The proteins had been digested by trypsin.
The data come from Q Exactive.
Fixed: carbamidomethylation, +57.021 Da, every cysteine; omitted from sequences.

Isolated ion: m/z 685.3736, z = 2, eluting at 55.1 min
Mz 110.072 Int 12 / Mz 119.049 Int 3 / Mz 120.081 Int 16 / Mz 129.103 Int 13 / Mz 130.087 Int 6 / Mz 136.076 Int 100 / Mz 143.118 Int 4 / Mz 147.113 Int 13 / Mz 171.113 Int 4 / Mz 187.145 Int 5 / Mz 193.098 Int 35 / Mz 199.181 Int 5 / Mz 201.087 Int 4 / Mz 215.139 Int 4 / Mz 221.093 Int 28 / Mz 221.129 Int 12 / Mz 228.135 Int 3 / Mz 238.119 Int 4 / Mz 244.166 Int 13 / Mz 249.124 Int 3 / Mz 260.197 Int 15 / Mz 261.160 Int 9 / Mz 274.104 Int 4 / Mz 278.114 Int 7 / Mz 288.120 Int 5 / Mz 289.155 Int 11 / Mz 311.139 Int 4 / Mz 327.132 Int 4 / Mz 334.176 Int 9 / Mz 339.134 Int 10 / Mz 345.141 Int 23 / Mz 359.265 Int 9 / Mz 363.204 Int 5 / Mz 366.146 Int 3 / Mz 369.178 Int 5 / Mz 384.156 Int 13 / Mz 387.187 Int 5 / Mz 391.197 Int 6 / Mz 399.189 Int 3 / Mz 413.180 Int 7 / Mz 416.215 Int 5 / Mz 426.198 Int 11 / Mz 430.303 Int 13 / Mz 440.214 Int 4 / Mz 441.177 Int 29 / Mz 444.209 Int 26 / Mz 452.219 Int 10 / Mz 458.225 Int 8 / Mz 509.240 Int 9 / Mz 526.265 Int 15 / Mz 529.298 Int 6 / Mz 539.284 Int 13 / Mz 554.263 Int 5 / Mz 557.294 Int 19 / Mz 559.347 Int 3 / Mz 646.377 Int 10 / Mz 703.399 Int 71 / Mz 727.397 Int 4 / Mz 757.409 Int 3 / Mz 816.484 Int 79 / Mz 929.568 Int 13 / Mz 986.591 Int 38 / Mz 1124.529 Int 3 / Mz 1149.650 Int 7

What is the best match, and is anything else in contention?
- GYYGIIGSEAVIK: 99%

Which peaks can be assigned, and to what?
136.08 (immonium Y) | 816.48 (y8) | 703.40 (y7) | 986.59 (y10) | 193.10 (a2) | 441.18 (b4) | 221.09 (b2) | 345.14 (int GSEA) | 260.20 (y2) | 526.27 (a5) | 430.30 (y4) | 129.10 (y1-H2O) | 384.16 (b3) | 929.57 (y9) | 147.11 (y1) | 646.38 (y6) | 359.27 (y3) | 334.18 (int YGI) | 413.18 (a4) | 1149.65 (y11) | 130.09 (y1-NH3) | 387.19 (int IGSE) | 554.26 (b5) | 288.12 (int SEA) | 327.13 (int YY) | 143.12 (int GI-CO) | 201.09 (int EA) | 171.11 (int GI) | 274.10 (int GSE) | 559.35 (y5) | 366.15 (b3-H2O)

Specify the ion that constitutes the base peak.
It is immonium Y at m/z 136.076: the immonium ion of tyrosine.

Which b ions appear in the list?
b2, b3, b4 and b5.

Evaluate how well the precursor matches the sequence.
The theoretical value, m/z 685.3717, yields a relative error of +2.7 ppm.